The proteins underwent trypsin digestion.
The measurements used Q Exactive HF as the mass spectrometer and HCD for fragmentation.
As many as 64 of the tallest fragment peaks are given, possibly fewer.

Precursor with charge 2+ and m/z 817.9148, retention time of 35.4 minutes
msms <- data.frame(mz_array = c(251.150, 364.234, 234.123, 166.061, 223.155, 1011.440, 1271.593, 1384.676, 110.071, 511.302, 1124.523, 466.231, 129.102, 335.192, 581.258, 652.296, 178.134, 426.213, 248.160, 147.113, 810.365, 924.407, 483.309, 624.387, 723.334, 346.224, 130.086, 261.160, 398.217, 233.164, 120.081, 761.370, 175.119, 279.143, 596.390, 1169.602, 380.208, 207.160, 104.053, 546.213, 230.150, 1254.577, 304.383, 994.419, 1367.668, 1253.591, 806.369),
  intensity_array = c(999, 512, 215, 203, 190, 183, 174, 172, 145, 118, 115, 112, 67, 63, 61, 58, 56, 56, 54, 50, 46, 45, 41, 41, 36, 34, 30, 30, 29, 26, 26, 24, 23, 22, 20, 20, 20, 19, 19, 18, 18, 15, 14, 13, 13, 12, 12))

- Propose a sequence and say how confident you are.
  - LHLFISNSAADMSTK | 99%

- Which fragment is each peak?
  104.053: imm. M
110.071: imm. H
120.081: imm. F
129.102: y1-H2O
130.086: y1-NH3
147.113: y1
223.155: a2
230.150: y2-H2O
233.164: int(LF-CO)
248.160: y2
251.150: b2
261.160: int(LF)
335.192: y3
346.224: b3-H2O
364.234: b3
398.217: int(HLF)
466.231: y4
483.309: a4
511.302: b4
581.258: y5
596.390: a5
624.387: b5
652.296: y6
723.334: y7
761.370: y14^2+
810.365: y8
924.407: y9
994.419: y10-NH3
1011.440: y10
1124.523: y11
1169.602: b11
1253.591: y12-H2O
1254.577: y12-NH3
1271.593: y12
1384.676: y13

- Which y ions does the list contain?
  y1, y2, y3, y4, y5, y6, y7, y8, y9, y10, y11, y12, y13 and y14.

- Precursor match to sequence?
  The error is +1.0 ppm relative to the theoretical m/z of 817.9140.

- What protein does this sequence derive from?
  EF-hand domain-containing protein (PCOR1329_LOCUS70108, A0ABN9WS72, Prorocentrum cordatum), residues 180 to 194.

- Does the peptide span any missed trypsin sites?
  It has none.